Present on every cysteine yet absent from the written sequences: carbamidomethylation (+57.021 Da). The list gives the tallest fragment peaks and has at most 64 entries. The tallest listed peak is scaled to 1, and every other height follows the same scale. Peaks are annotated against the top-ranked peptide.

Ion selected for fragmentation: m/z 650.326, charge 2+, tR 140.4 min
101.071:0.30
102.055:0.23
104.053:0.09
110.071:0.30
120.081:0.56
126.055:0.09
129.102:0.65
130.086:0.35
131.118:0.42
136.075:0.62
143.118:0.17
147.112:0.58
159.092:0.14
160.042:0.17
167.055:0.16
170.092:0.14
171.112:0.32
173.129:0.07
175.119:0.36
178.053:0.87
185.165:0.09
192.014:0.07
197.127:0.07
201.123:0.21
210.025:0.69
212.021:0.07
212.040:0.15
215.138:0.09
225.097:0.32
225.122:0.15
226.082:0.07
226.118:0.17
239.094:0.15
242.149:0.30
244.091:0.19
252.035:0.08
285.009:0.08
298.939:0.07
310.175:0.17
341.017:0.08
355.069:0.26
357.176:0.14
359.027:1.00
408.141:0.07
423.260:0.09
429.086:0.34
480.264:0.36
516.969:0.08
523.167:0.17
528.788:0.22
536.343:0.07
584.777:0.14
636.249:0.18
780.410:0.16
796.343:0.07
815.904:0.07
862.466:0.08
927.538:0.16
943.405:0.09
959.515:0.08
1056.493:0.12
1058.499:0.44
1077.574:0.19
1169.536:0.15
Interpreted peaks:
- 101.071: Q immonium
- 102.055: E immonium
- 129.102: y1-H2O+
- 130.086: y1-NH3+
- 136.075: Y immonium
- 147.112: y1+
- 225.122: b2-NH3+
- 242.149: b2+
- 310.175: y2+
- 357.176: b3+
- 408.141: DYE internal
- 423.260: y3+
- 523.167: DYED internal
- 536.343: y4+
- 584.777: y9-H2O++
- 780.410: y6+
- 1058.499: y8+
- 1169.536: y9-NH3+
Sequences that fit:
1. IQDYEDILYK 99%
Modifications: none | Chemical formula: C60H90N12O20 | Calculated mass: 1298.6394 Da | Protein: Coiled-coil domain-containing protein 141 (CCDC141, Q6ZP82) | Residues: 779-788 | Protein's organism: Homo sapiens | Precursor neutral mass: 1298.637 Da | Order taken from the database: I1-Q2, E5-D6

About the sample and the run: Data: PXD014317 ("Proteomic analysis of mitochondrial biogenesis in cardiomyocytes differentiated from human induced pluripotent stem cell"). The study covers Homo sapiens and Mus musculus. Digestion of the proteins employed trypsin. Data acquired on Q Exactive.